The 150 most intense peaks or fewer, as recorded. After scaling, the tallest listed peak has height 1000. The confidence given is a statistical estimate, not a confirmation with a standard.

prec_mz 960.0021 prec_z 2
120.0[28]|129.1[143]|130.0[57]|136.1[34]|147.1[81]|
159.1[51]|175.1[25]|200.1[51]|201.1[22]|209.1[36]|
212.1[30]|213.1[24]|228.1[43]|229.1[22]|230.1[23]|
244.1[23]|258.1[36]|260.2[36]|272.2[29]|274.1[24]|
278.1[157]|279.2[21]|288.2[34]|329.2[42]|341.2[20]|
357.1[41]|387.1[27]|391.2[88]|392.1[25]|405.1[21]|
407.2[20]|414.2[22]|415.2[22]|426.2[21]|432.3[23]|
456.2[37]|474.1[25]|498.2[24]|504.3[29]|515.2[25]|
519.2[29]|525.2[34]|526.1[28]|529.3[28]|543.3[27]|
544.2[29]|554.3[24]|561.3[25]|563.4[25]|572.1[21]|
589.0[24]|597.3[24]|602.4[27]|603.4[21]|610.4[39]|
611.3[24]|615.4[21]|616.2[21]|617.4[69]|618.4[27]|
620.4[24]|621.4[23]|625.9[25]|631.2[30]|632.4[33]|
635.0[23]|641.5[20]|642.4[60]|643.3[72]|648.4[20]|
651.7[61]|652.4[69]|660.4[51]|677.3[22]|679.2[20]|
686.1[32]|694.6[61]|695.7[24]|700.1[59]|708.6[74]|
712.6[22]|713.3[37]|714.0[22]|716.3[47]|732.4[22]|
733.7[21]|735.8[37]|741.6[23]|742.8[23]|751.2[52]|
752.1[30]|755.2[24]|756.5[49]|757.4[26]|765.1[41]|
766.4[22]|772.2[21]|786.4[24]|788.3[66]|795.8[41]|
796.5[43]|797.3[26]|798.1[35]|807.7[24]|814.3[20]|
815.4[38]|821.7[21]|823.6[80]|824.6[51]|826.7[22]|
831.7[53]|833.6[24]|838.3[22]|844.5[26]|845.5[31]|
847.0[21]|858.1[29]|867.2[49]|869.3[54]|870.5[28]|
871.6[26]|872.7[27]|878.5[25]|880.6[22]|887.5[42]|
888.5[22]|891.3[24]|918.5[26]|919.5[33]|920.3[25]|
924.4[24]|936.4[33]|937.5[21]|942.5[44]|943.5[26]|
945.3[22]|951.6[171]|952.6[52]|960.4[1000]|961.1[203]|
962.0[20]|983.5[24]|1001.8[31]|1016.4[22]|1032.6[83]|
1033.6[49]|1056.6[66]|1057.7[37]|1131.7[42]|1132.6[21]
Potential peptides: {"WSGTEVKVNGEDLLIMK": "very strong, 99%"}
Modified residues: none
Formula: C85H139N21O27S
Monoisotopic mass: 1917.9870 Da
Intensity explained: 20%
Bonds covered: 11 of 16
Precursor neutral mass: 1917.990 Da
Stretches of unproven order: W1-S2, G3-E5, V6-K7, G10-E11
Labelled peaks:
  129.1 y1-H2O
  147.1 y1
  260.2 y2-H2O
  274.1 b2
  278.1 y2
  391.2 y3
  392.1 y3 isotope
  414.2 b4-H2O
  504.3 y4
  543.3 b5-H2O
  561.3 b5
  617.4 y5
  618.4 y5 isotope
  642.4 b6-H2O
  732.4 y6
  788.3 b7
  823.6 y15^2+
  887.5 b8
  888.5 b8 isotope
  918.5 y8
  983.5 b9-H2O
  1032.6 y9
  1033.6 y9 isotope
  1131.7 y10
  1132.6 y10 isotope

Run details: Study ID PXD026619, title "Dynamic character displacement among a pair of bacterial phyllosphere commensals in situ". The study covers Rhizobium sp. Leaf68 and Sphingomonas sp. Leaf257. Digestion: trypsin. Spectra from Orbitrap Fusion, fragmentation method HCD. Low-resolution MS/MS; allow 0.5 m/z on fragment masses.